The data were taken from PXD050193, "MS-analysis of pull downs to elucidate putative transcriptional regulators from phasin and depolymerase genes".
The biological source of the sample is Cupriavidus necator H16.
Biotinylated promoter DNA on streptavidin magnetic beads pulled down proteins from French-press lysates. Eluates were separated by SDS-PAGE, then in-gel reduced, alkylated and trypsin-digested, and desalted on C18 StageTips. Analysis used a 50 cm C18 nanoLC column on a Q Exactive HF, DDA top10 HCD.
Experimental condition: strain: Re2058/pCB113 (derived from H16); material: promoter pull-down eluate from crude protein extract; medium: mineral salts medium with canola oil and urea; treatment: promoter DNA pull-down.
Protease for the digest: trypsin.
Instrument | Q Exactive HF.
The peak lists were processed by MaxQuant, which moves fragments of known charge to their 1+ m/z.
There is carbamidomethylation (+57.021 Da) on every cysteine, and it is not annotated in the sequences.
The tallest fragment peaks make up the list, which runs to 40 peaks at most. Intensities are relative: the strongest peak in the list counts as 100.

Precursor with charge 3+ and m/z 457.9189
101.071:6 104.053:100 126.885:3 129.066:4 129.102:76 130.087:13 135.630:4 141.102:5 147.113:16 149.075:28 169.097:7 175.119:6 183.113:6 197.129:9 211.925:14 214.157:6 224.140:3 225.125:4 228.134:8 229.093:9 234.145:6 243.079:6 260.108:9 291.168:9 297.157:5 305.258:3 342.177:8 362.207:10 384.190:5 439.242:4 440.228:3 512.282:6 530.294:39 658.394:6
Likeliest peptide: MQLNNLKPAAGSK
Probability correct: 0.99
Modified residues: none
Elemental formula: C58H102N18O18S
Precursor mass error: +0.6 ppm
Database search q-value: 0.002
From protein: Large ribosomal subunit protein uL15 (rplO, Q0K638)
Measured neutral mass: 1370.735 Da
Interpreted peaks: 104.053 is imm(M), 129.102 is y1-H2O, 530.294 is y6, 147.113 is y1, 130.087 is y1-NH3, 362.207 is y4, 229.093 is NN internal, 291.168 is y3, 260.108 is b2, 342.177 is LNN internal, 228.134 is LN internal, 169.097 is PA internal, 243.079 is b2-NH3, 234.145 is y2, 658.394 is y7, 101.071 is imm(Q), 512.282 is y6-H2O, 141.102 is PA-CO internal, 297.157 is PAAG internal, 384.190 is PAAGS internal, 129.066 is AG internal